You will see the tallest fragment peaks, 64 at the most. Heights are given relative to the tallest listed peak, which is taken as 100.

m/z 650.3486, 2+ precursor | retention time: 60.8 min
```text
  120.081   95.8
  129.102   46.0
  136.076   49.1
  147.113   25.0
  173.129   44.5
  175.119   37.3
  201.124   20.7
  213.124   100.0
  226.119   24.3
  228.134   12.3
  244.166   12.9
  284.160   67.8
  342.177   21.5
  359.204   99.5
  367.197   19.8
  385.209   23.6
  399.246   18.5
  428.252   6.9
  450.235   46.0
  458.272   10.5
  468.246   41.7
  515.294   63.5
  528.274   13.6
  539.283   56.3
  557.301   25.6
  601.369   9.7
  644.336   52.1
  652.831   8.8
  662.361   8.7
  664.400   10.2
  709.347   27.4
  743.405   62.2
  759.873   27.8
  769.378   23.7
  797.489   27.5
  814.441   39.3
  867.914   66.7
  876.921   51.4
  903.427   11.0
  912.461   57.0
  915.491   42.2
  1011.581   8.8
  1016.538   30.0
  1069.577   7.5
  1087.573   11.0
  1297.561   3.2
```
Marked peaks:
175.119 → y1
359.204 → y3
458.272 → y4
515.294 → y5
644.336 → y6
743.405 → y7
814.441 → y8
915.491 → y9
1016.538 → y10
1087.573 → y11
213.124 → b2
284.160 → b3
385.209 → b4
342.177 → y3-NH3
367.197 → b4-H2O
468.246 → b5-H2O
539.283 → b6-H2O
Proposed peptide: [Acetyl]-AVATTAVEGVPSR (near certain, 99%)
Mods: acetylation on the N-terminus | Precursor mass error: -0.3 ppm | Observed mass: 1298.683 Da | Residues the ladder does not order: A1-V2, P11-S12

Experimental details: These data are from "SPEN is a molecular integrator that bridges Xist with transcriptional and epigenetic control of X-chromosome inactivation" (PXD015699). Origin (species): Mus musculus. Nuclear extracts from 50 million cells, sonication and Benzonase digestion, overnight GFP-trap magnetic agarose immunoprecipitation, five washes. Conditions of this sample: material: nuclear extract; extract: GFP-trap immunoprecipitate. Protease for the digest: trypsin. Data were collected with HCD fragmentation on Q Exactive HF-X.